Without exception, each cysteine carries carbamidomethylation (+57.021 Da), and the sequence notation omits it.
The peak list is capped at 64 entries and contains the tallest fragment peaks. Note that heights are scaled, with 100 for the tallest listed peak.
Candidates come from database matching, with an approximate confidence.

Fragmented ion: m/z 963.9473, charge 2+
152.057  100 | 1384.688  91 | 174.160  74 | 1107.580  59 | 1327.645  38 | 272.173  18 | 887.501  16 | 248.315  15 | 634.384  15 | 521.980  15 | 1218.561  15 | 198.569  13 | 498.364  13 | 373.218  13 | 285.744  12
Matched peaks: {"y2": 272.173, "y3": 373.218, "y8": 887.501, "y10": 1107.580, "y12": 1327.645, "y13": 1384.688}
Rank 1: ESYYGGYGYSINSLTPR, 90%
Elemental formula: C87H123N21O29; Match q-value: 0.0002; Protein's organism: Caenorhabditis elegans; Order not shown by the fragments: E1-Y4, G6-Y7, G8-Y9, S10-L14, P16-R17

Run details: Organism: Caenorhabditis elegans. RNA pulldown study to find proteins that read 5-methylcytosine (m5C) and its oxidised derivatives (hm5C, hm5Cm, f5C) in C. elegans. Biotinylated RNA baits carrying modified cytosines in single-strand, double-strand and loop contexts were incubated with whole-worm lysates from gravid adults, with beads-only and unmodified-C baits as controls, in biological triplicate. Experimental condition: material: whole worm lysate, RNA bait pulldown; time: gravid adult; medium: NGM plates with E. coli HB101. Protein digestion was performed with trypsin. Instrument of acquisition: Q Exactive. Note that fragments of known charge are reported as if singly charged.